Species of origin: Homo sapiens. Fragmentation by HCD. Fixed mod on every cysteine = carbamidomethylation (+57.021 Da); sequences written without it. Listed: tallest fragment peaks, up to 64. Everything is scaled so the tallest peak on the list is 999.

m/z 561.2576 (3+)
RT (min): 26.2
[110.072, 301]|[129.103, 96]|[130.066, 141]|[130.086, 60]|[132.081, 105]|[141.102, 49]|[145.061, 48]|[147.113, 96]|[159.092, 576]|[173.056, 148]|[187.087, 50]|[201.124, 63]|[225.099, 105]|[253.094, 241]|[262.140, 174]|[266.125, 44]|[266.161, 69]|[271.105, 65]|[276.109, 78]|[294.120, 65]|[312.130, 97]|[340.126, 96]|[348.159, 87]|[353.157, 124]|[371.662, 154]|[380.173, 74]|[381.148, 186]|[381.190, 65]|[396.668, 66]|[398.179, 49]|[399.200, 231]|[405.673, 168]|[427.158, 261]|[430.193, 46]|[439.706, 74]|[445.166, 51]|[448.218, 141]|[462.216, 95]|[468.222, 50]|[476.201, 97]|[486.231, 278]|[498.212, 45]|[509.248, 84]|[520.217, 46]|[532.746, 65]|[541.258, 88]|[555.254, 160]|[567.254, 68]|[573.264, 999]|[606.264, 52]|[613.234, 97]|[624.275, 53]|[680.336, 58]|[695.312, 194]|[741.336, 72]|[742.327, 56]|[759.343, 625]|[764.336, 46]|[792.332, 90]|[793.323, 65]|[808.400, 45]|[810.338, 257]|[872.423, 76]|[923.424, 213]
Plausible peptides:
  N(deam)GAHKDADLWSSHDK	very strong, 99%
Error: +1.0 ppm
Explained intensity: 81%
From protein: Serine hydroxymethyltransferase, cytosolic (SHMT1, P34896)
Peaks accounted for: imm H = 110.072 | y1-H2O+ = 129.103 | y1-NH3+ = 130.086 | a2+ = 145.061 | y1+ = 147.113 | imm W = 159.092 | b2+ = 173.056 | internal SH = 225.099 | internal HD = 253.094 | y2+ = 262.140 | internal GAH = 266.125 | internal HK = 266.161 | internal SSH-H2O = 294.120 | internal SSH = 312.130 | internal SHD = 340.126 | b7++ = 348.159 | a4+ = 353.157 | y6-NH3++ = 371.662 | y6++ = 380.173 | b4+ = 381.148 | y3-H2O+ = 381.190 | b8-H2O++ = 396.668 | y3+ = 399.200 | b8++ = 405.673 | internal SSHD = 427.158 | internal KDAD = 430.193 | b9++ = 462.216 | y4-H2O+ = 468.222 | y4+ = 486.231 | internal WSSH = 498.212 | b5+ = 509.248 | b10++ = 555.254 | y5+ = 573.264 | b6-H2O+ = 606.264 | b6+ = 624.275 | b7+ = 695.312 | y6-H2O+ = 741.336 | y6+ = 759.343 | b8-H2O+ = 792.332 | b8+ = 810.338 | y7+ = 872.423 | b9+ = 923.424